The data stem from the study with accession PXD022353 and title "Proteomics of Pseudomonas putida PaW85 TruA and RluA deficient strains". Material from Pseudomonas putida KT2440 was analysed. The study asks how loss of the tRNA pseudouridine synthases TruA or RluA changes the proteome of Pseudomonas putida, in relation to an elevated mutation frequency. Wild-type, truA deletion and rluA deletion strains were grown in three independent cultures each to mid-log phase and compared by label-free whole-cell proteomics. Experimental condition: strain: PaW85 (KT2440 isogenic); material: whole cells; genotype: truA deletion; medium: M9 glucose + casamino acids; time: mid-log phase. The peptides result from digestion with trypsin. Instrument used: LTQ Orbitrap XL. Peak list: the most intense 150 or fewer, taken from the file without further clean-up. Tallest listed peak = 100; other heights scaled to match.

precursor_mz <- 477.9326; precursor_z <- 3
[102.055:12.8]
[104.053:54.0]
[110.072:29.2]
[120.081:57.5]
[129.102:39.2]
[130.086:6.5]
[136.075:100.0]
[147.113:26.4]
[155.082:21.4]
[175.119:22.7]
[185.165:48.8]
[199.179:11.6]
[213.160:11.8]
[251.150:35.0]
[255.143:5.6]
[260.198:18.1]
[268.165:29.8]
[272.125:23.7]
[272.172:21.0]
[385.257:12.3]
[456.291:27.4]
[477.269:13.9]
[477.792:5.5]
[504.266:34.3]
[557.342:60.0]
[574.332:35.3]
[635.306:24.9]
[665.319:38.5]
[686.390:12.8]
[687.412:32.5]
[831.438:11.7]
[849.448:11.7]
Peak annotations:
* 175.119 = y1 +R
* 272.172 = y2 +P
* 385.257 = y3 +L
* 456.291 = y4 +A
* 557.342 = y5 +T
* 686.390 = y6 +E
* 849.448 = y7 +Y
* 213.160 = b2 +LV
* 255.143 = y2-17
* 831.438 = y7-18
* 185.165 = a2
* 272.125 = internal-VGD
* 102.055 = immonium E
* 136.075 = immonium Y
Best match: LVGDVVYETALPR
Assignment confidence: very high
Modified residues: none; Elemental formula: C65H106N16O20; Error: -0.7 ppm; Protein match: Bifunctional protein FolD 2 (folD2, Q88KM5); Location: 240-252; Protein's organism: Pseudomonas putida; Residues whose order the peaks leave open: L1-V2, G3-V6